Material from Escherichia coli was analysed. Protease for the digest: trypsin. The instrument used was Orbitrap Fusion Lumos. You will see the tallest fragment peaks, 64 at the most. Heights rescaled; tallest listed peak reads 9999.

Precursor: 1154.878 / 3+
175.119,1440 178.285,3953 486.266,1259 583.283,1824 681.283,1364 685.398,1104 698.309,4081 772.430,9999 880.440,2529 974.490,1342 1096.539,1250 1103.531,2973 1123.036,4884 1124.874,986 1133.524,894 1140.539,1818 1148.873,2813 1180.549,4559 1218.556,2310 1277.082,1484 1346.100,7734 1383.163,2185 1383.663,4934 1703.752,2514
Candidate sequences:
1) (-17.03)-QLSRDDIVWTYSGVRPLC(+57.02)DDESDSPQAITR | strong, 90%
Molecular formula: C147H228N42O53S
Calculated monoisotopic mass: 3461.6158 Da
Intensity explained: 89%
Bond coverage: 12 of 29
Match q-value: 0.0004
Protein match: Aerobic glycerol-3-phosphate dehydrogenase (glpD, P13035)
Location: 303-332
Organism: Escherichia coli
Order not fixed by the main ion series: Q1-D5, I7-V8, Y11-R15, P16-D19, S22-D23, P25-T29
Annotated peaks:
m/z 175.119: y(1)
m/z 583.283: b(5)
m/z 681.283: b(6)-NH3
m/z 685.398: y(6)
m/z 698.309: b(6)
m/z 772.430: y(7)
m/z 880.440: b(15)++
m/z 974.490: y(9)
m/z 1096.539: b(9)
m/z 1103.531: y(10)
m/z 1123.036: b(19)++
m/z 1133.524: y(20)++
m/z 1148.873: prec-H2O+++
m/z 1180.549: b(20)++
m/z 1218.556: y(11)
m/z 1277.082: y(22)++
m/z 1346.100: b(23)++
m/z 1383.163: y(24)++
m/z 1383.663: y(24)++ iso1
m/z 1703.752: y(15)